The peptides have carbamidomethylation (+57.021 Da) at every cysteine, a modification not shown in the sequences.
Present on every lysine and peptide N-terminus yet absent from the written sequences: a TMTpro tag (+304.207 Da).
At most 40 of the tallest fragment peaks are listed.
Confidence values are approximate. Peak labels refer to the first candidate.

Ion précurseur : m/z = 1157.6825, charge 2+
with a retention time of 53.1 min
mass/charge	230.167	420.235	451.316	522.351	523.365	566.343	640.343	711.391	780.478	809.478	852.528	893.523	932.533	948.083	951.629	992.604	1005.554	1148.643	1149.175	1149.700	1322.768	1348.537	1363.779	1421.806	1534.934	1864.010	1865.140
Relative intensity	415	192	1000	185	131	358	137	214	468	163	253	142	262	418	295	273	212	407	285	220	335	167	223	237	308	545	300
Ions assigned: b1 (420.24) | y1 (451.32) | y2 (566.34) | y4 (780.48) | b10-H2O++ (809.48) | b2 (852.53) | b12++ (932.53) | y12++ (948.08) | b3 (951.63) | parent-NH3++ (1149.18) | b7 (1322.77) | y10 (1363.78) | b8 (1421.81) | b9 (1534.93)
Call: DKVQAGDVITIDK
Confidence: very high
Formula: C84[13C]21H179N19[15N]6O31; Monoisotopic mass: 2313.3725 Da; Bonds covered: 8 of 12; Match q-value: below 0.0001; Precursor neutral mass: 2313.350 Da; Order not shown by the fragments: Q4-D7, T10-I11

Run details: Species listed for the study: Homo sapiens and Bos taurus. Sample conditions: strain: Expi293; material: cell line tryptic peptides; treatment: Tris quench. The protease used was trypsin. How were the spectra acquired? On Orbitrap Ascend, using HCD.